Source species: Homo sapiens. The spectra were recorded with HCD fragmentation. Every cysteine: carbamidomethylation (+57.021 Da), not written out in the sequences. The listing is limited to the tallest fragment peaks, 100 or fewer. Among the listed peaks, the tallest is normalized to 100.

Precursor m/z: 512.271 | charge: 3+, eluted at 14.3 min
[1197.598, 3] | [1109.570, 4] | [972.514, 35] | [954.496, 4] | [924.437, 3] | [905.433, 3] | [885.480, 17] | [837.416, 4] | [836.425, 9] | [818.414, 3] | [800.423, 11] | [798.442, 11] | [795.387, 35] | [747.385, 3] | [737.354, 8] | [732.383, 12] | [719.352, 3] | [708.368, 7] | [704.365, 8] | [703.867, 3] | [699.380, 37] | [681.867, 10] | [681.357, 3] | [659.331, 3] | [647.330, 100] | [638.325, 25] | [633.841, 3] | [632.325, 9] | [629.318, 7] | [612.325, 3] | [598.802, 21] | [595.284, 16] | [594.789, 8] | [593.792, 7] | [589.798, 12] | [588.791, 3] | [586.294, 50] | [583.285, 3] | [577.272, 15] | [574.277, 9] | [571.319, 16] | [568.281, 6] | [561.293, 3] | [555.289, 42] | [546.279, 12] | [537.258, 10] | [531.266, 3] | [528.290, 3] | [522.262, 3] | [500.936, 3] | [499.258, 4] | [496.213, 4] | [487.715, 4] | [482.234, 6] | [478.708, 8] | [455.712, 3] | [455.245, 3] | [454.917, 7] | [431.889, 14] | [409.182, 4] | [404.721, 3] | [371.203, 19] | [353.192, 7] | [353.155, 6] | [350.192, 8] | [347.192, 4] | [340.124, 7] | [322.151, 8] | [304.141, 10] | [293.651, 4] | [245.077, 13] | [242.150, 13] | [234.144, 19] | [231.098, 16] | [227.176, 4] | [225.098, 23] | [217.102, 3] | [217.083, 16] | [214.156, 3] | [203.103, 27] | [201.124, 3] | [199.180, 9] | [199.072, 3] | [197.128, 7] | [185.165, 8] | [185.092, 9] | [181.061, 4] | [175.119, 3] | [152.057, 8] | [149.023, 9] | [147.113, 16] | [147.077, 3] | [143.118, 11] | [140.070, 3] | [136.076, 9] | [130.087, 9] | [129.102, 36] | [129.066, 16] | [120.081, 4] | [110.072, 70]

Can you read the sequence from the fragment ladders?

From precursor m/z 512.271 and charge 3+, the neutral mass comes to 1533.791 Da.

Take water plus a proton (19.018) as the start and read the y series from the C-terminus:
y1 147.113: +128.095 = K
y2 234.144: +87.031 = S
y3 371.203: +137.059 = H
y4 499.258: +128.055 = Q
y5 586.294: +87.036 = S
y6 699.380: +113.086 = L/I
y7 798.442: +99.062 = V
y8 885.480: +87.038 = S
y9 972.514: +87.034 = S
y10 1109.570: +137.056 = H
Difference between MH+ and the last y ion: 425.23 = a gap that this step does not resolve

The b-ion series, read from the N-terminus, with a start of 1.007 (one proton):
b(n) 129.066: +128.059 = a gap (could be Q, or A + G, in either order)
b(n) 242.150: +113.084 = L/I
b(n) 737.354: +495.204 = a gap that this step does not resolve
b(n) 836.425: +99.071 = V

Across the two ladders, b 242.150 to the complement of y 1109.570: 184.09 = a gap (could be P + S, in either order)

That gives <128.059>L<184.09>HSSVLSQHSK; these steps do not settle the rest. L = Leu or Ile.

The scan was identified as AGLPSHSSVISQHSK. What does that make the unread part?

AG weighs 128.059, for the gap of 128.059.
PS weighs 184.085, for the gap of 184.09.
Total: 1533.790 Da calculated, 1533.791 Da from the precursor.

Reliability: 0.99
Matched peaks: 110.072 is immonium H | 129.066 is b2 | 129.102 is y1-H2O | 130.087 is y1-NH3 | 147.113 is y1 | 185.092 is int. PS | 201.124 is int. IS | 214.156 is a3 | 225.098 is int. SH | 234.144 is y2 | 242.150 is b3 | 293.651 is y5^2 | 304.141 is int. PSH-H2O | 322.151 is int. PSH | 350.192 is y6^2 | 353.155 is int. SQH | 353.192 is y3-H2O | 371.203 is y3 | 409.182 is int. PSHS | 431.889 is y12^3 | 482.234 is y4-NH3 | 496.213 is int. PSHSS | 499.258 is y4 | 546.279 is y10-H2O^2 | 555.289 is y10^2 | 568.281 is y5-H2O | 586.294 is y5 | 589.798 is y11-H2O^2 | 595.284 is int. PSHSSV | 598.802 is y11^2 | 638.325 is y12-H2O^2 | 647.330 is y12^2 | 699.380 is y6 | 703.867 is y13^2 | 719.352 is b8-H2O | 732.383 is y14^2 | 737.354 is b8 | 798.442 is y7 | 818.414 is b9-H2O | 836.425 is b9 | 885.480 is y8 | 954.496 is y9-H2O | 972.514 is y9 | 1109.570 is y10